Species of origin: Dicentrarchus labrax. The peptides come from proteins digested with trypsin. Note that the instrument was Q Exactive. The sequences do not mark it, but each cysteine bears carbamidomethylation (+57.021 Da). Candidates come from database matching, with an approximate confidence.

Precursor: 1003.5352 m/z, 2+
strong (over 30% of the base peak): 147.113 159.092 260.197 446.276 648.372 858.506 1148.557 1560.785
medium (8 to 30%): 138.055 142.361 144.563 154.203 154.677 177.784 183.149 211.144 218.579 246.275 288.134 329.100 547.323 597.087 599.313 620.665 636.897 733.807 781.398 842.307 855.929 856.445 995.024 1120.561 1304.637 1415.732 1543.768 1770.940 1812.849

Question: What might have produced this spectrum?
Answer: REALEKEYEPLTTWLK
Est. probability: 0.99

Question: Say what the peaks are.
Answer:
y1 147.113
y2 260.197
y3 446.276
y4 547.323
y5 648.372
y7 858.506
b5 599.313
b7 856.445
b9 1148.557
b13 1560.785
b13-NH3 1543.768
a9 1120.561
p-NH3(2+) 995.024
internal PL-CO 183.149
internal PL 211.144
internal TW 288.134
Imm-W 159.092

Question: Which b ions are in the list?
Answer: b5, b7, b9 and b13.

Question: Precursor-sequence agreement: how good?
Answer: The error is +1.9 ppm relative to the theoretical m/z of 1003.5333.